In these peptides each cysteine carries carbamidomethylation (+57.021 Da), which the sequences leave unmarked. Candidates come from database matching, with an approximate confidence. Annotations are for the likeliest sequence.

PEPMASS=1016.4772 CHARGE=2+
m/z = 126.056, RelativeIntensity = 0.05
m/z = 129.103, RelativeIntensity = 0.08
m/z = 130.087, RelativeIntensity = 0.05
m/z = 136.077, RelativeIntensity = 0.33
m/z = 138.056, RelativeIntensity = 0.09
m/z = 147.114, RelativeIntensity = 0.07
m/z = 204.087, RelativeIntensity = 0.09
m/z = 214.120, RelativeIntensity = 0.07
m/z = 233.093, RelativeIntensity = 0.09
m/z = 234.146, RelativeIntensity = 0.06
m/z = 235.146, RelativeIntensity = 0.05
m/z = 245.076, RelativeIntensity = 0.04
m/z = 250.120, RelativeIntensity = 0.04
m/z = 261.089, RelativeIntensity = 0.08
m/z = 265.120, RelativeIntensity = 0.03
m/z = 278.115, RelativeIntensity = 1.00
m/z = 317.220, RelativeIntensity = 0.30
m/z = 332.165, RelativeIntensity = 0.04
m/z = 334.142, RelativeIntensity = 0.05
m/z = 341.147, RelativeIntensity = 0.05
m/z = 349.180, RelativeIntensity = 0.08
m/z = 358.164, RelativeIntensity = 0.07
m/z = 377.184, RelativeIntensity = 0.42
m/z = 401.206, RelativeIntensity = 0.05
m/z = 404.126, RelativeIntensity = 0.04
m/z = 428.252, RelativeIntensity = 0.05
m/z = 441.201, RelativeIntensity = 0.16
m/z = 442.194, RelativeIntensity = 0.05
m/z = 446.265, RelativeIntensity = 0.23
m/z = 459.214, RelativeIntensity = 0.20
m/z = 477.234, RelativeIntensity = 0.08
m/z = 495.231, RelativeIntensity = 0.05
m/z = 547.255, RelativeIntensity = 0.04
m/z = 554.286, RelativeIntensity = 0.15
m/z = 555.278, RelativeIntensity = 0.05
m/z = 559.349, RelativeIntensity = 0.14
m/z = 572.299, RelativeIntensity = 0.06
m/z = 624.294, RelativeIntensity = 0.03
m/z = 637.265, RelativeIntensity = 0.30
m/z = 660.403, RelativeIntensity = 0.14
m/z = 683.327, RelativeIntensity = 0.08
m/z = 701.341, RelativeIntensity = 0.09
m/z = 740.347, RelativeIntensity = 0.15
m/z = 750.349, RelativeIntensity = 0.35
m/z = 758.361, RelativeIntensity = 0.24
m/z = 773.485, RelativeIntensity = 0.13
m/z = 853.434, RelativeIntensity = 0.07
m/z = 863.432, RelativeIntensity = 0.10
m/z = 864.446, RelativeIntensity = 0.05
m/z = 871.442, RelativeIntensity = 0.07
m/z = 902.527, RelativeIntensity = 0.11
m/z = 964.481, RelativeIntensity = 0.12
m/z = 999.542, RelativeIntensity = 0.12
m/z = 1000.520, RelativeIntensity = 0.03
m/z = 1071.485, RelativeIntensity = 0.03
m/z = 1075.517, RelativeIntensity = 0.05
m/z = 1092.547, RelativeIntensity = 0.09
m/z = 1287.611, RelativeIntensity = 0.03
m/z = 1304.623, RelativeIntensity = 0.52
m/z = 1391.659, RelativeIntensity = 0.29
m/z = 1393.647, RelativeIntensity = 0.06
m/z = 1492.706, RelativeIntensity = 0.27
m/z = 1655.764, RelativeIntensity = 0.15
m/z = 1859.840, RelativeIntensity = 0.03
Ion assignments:
- y1, 147.114
- y2, 234.146
- y4, 477.234
- y5, 637.265
- y6, 750.349
- y7, 863.432
- y8, 964.481
- y9, 1092.547
- y11, 1304.623
- y12, 1391.659
- y13, 1492.706
- y14, 1655.764
- b2, 278.115
- b3, 377.184
- y1-H2O, 129.103
- y1-NH3, 130.087
- y9-NH3, 1075.517
- b2-NH3, 261.089
- a2, 250.120
- NV internal, 214.120
- YT internal, 265.120
- PDQ internal, 341.147
- CQD internal, 404.126
- PDQT internal, 442.194
- PDQTI internal, 555.278
- imm Y, 136.077
Peptide candidates:
  YNVYTSPDQTILCQDSK (prob. 0.99)
Modified residues: only the fixed ones; Monoisotopic mass: 2030.9255 Da; Precursor mass error: +7.0 ppm; Share of listed intensity explained: 57%; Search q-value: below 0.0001; Protein: Indole-3-acetic acid-amido synthetase GH3.17 (GH3.17, Q9FZ87); Protein positions: 182-198; Organism: Arabidopsis thaliana

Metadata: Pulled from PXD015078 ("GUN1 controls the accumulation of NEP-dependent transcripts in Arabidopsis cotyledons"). The sample was taken from Arabidopsis thaliana. Experimental condition: strain: Col-0; genotype: wild type; material: seedlings (cotyledons); treatment: lincomycin; time: 6 days after sowing; extract: soluble protein fraction. Cleavage enzyme: trypsin. Data were collected on Q Exactive.